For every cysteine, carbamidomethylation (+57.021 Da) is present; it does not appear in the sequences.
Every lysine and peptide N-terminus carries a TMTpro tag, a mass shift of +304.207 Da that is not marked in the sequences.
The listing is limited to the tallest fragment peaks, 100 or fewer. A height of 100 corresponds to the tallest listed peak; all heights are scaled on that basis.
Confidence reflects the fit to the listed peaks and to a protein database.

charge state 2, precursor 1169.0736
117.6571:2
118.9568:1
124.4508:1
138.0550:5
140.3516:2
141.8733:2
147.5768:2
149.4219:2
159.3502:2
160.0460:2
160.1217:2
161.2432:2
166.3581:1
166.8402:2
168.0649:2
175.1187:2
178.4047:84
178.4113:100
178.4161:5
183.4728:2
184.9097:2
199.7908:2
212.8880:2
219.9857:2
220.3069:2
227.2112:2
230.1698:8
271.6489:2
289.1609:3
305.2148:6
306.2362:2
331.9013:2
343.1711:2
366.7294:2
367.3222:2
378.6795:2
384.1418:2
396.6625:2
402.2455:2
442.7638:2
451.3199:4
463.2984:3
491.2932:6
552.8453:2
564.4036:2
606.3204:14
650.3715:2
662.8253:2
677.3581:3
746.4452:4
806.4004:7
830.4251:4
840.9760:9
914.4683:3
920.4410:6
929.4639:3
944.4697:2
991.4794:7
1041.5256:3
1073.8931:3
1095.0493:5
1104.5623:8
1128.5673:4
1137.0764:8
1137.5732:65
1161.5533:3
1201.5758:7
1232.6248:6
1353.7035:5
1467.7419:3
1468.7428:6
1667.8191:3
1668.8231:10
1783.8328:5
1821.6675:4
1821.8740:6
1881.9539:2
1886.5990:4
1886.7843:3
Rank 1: WDAENAIQQM(+15.99)GGQWLGGR
Confidence: 0.90
Could also be: none
Modified residues: oxidation on M10 | Monoisotopic mass: 2336.1293 Da | Matched intensity: 19% | From protein: Cytotoxic granule associated RNA binding protein TIA1 (TIA1, P31483) | Protein positions: 158-175 | Species: Homo sapiens | Residues the ladder does not order: Q9-M10, G11-W14
What each peak is:
- 175.1187: y1
- 289.1609: y3
- 305.2148: whole tag
- 402.2455: y4
- 463.2984: a1
- 491.2932: b1
- 606.3204: b2
- 677.3581: b3
- 806.4004: b4
- 830.4251: y8
- 920.4410: b5
- 991.4794: b6
- 1041.5256: y10-CH4SO
- 1104.5623: b7
- 1137.0764: prec-CH4SO^2
- 1232.6248: b8
- 1353.7035: y13-CH4SO
- 1467.7419: y14-CH4SO
- 1667.8191: y16-CH4SO

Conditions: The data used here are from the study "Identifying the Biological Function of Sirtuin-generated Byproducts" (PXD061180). Species of origin: Homo sapiens. Experimental condition: strain: HCT116; material: cell lysate; extract: soluble fraction after 48-58 °C heat gradient; multiplexed treatments: water control, O-acetyl-ADP-ribose, ADP-ribose, nicotinamide, NAD, AMP (1 mM each). The protease used was trypsin. The spectra come from Orbitrap Fusion Lumos, and fragmentation was by HCD.